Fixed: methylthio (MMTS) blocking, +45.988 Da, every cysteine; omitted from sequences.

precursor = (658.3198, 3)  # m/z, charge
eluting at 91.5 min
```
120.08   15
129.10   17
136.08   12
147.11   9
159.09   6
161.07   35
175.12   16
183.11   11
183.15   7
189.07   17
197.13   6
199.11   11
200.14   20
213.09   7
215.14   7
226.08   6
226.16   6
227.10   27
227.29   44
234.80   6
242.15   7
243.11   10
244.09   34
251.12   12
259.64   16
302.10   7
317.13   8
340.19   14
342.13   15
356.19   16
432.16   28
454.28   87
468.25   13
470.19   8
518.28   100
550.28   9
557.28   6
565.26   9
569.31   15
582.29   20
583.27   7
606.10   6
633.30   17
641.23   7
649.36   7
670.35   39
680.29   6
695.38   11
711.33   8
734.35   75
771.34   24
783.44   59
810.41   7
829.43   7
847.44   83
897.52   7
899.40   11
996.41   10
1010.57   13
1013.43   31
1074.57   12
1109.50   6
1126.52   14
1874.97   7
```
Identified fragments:
y4+	518.28
y4-CH4SO+	454.28
y7+	847.44
y6+	734.35
y7-CH4SO+	783.44
y6-CH4SO+	670.35
a2+	161.07
int. QD	244.09
b9+	1013.43
b4+	432.16
int. PE	227.10
b7+	771.34
int. PEIQN	582.29
b2+	189.07
y5+	633.30
y4++	259.64
int. IQN	356.19
y1+	175.12
y5-CH4SO+	569.31
int. DPE	342.13
b10+	1126.52
int. PEI	340.19
y9-CH4SO+	1010.57
int. PEIQ	468.25
y9+	1074.57
int. PEIQNI	695.38
b8+	899.40
int. PE-CO	199.11
int. QN	243.11
b9-NH3+	996.41
b3+	317.13
int. QDPE	470.19
int. IQ	242.15
y11-H2O++	649.36
int. DP	213.09
y7-H2O+	829.43
int. LT	215.14
b6-NH3+	641.23
b10-NH3+	1109.50
int. PV	197.13
Candidates, best first:
* GMQDPEIQNILTDPVM[+15.9949]R (near certain)
Modifications: oxidation on M16
Elemental formula: C82H137N23O29S2
Theoretical neutral mass: 1971.9394 Da
Mass error: -0.9 ppm
Explained intensity: 79%
Bond coverage: 11 of 16
Neutral mass: 1971.938 Da
Order not shown by the fragments: G1-M2, P5-I7, P14-M16

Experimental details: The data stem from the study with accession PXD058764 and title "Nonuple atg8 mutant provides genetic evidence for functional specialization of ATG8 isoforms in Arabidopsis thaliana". The specimen is from Arabidopsis thaliana. Recorded for this sample: strain: Col-0; material: seedlings, 7-day-old; extract: streptavidin pull-down of biotinylated proteins, on-bead trypsin digest. Proteins were proteolysed with trypsin. Instrument: Orbitrap Exploris 480, HCD.